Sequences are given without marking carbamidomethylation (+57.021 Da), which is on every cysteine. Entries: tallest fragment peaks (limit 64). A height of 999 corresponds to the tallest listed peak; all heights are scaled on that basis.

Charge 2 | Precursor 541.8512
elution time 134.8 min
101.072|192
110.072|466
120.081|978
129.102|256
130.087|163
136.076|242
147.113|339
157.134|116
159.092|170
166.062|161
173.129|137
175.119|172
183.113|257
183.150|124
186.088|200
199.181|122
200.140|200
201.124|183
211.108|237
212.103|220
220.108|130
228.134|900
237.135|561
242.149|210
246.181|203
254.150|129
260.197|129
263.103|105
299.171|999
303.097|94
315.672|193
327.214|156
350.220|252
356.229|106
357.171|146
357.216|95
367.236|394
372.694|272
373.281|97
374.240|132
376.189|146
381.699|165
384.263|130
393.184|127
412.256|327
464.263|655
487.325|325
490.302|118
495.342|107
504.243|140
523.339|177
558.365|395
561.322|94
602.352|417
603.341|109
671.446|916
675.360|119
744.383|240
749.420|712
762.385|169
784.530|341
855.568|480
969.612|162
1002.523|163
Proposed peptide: LNAILGQIIK (confidence 0.99)
Chemical formula: C50H91N13O13
Theoretical neutral mass: 1081.6859 Da
Precursor error: +1.8 ppm
Explained intensity: 37%
Backbone bonds with an ion: 8 of 9
From protein: Glutamate receptor 1 (GRIA1, P42261)
Residues: 209-218
Taxon: Homo sapiens
Observed mass: 1081.688 Da
Ion assignments: immonium Q = 101.072; y1-H2O = 129.102; y1-NH3 = 130.087; y1 = 147.113; a2 = 200.140; b2-NH3 = 211.108; b2 = 228.134; y2 = 260.197; b3 = 299.171; y3 = 373.281; a4 = 384.263; b4 = 412.256; y5 = 558.365; y6 = 671.446; y7 = 784.530; y8 = 855.568; y9 = 969.612
Probable co-eluting peptide: VHINPNSLFDIQVK (3+), giving b2 = 237.135; y2 = 246.181; b3 = 350.220; y3 = 374.240; b4 = 464.263; y4 = 487.325; y5 = 602.352; b6 = 675.360; y6 = 749.420; b7 = 762.385

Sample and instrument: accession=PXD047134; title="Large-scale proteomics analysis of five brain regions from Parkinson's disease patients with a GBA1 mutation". The sample originates from Homo sapiens. Digestion was done with trypsin. Fragmentation: HCD; instrument: Q Exactive HF.